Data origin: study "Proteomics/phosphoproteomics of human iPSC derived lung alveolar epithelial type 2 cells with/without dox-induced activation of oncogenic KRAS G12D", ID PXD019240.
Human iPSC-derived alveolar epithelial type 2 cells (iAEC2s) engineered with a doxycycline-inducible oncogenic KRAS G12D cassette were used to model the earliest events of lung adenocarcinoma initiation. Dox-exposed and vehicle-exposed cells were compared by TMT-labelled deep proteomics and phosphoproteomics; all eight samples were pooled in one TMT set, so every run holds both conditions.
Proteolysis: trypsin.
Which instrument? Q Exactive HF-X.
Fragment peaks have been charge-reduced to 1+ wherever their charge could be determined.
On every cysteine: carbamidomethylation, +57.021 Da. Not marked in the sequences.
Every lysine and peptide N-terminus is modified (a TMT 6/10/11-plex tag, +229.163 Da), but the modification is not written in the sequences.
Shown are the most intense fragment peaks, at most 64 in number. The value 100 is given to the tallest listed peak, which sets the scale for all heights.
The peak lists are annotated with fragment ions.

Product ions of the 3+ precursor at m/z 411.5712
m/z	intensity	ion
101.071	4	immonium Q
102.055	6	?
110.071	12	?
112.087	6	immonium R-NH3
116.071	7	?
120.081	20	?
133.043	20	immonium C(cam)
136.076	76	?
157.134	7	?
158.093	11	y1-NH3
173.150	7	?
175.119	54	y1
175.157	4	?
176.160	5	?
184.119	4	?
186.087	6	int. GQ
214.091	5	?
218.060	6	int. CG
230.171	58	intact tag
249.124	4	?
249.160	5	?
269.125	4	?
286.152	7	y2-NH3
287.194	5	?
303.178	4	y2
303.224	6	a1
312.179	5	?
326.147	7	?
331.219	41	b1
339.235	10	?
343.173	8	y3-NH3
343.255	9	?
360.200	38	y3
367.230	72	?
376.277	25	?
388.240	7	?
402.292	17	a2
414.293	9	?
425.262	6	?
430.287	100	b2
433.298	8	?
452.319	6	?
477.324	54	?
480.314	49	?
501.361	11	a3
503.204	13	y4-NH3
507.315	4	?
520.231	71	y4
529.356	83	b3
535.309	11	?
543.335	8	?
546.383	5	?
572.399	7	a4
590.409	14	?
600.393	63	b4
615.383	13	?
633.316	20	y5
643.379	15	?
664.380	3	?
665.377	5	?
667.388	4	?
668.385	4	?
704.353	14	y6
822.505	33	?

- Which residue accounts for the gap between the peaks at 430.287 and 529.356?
  The spacing comes out at 99.069. That corresponds to valine (V), residue mass 99.068.

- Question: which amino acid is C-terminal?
  Arginine [R].

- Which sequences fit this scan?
  - TVVALCGQR, probability 99%